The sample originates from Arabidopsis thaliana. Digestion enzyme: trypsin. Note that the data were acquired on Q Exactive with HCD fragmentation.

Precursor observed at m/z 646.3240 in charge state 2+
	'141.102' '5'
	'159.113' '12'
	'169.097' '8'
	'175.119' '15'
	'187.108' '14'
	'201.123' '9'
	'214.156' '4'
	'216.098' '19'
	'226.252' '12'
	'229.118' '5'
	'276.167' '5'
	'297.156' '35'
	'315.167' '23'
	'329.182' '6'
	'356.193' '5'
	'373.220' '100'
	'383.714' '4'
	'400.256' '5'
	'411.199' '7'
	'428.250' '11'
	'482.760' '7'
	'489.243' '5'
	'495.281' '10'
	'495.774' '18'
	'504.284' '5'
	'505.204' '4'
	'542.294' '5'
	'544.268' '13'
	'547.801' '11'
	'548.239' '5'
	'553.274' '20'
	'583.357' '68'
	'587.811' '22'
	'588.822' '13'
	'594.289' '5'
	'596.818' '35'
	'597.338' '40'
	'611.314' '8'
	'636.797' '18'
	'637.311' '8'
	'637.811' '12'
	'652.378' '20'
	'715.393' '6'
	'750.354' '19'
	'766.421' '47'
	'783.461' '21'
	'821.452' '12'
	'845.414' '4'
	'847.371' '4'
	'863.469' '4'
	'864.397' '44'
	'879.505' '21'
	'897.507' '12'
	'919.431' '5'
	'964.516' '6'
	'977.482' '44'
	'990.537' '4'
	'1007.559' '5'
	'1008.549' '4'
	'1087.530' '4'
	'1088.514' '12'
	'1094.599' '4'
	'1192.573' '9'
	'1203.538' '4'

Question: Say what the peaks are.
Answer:
175.12 y1
276.17 y2
373.22 y3
583.36 y5
750.35 y6
864.40 y7
977.48 y8
489.24 y8++
553.27 y9++
1192.57 y10
187.11 b2
315.17 b3
428.25 b4
542.29 b5
919.43 b8
356.19 y3-NH3
652.38 y6-H3PO4
766.42 y7-H3PO4
847.37 y7-NH3
383.71 y7-H3PO4++
879.51 y8-H3PO4
1007.56 y9-H3PO4
1087.53 y9-H2O
1088.51 y9-NH3
504.28 y9-H3PO4++
544.27 y9-H2O++
1094.60 y10-H3PO4
547.80 y10-H3PO4++
169.10 b2-H2O
297.16 b3-H2O
611.31 b6-H3PO4
821.45 b8-H3PO4
159.11 a2
400.26 a4
597.34 precursor-H3PO4++
637.81 precursor-NH3++
216.10 int SQ
329.18 int SQL

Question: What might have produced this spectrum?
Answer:
1. VSQLNS[Phospho]PLPTR | almost certain, 99%

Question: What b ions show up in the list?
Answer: b2, b3, b4, b5 and b8.

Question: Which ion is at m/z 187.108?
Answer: Assignment for m/z 187.108: b2, i.e. the first 2 residues (VS), charge 1+.

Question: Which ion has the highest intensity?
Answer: mz=373.220; ion=y3; description=the last 3 residues (PTR), charge 1+